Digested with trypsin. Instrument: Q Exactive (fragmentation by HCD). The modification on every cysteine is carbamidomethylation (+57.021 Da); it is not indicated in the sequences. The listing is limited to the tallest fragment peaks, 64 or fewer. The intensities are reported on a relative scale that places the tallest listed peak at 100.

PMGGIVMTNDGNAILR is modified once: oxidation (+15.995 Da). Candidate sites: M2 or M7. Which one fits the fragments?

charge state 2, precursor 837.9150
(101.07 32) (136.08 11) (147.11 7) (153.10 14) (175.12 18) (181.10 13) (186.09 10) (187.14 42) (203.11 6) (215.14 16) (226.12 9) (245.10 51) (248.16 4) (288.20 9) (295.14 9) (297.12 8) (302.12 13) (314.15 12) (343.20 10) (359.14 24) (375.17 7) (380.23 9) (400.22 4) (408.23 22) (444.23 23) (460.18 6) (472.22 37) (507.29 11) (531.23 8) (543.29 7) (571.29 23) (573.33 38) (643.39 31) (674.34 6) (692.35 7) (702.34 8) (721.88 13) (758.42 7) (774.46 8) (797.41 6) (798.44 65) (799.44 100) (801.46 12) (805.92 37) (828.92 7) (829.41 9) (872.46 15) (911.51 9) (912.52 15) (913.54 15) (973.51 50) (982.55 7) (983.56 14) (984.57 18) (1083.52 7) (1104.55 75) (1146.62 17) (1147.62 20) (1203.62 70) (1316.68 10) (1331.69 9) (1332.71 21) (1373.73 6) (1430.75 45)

Agreement with b2+ at 245.10, y10+ at 1104.55 and y11+ at 1203.62 is found for M2 but not for M7. The location is M2: PM[Oxidation]GGIVMTNDGNAILR.

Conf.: secure
Assignments: y1+ 175.12, y2+ 288.20, y6+ 643.39, y7+ 758.42, y8+ 872.46, y9+ 973.51, y10+ 1104.55, y11+ 1203.62, y13+ 1373.73, y14+ 1430.75, b2+ 245.10, b3+ 302.12, b4+ 359.14, b5+ 472.22, b6+ 571.29, b7+ 702.34, b2-CH4SO+ 181.10, b4-CH4SO+ 295.14, b5-CH4SO+ 408.23, b6-CH4SO+ 507.29, a5+ 444.23, a6+ 543.29, a7+ 674.34, prec-CH4SO++ 805.92, prec-H2O++ 828.92, prec-NH3++ 829.41, internal NA 186.09, internal M[Oxidation]GGI 375.17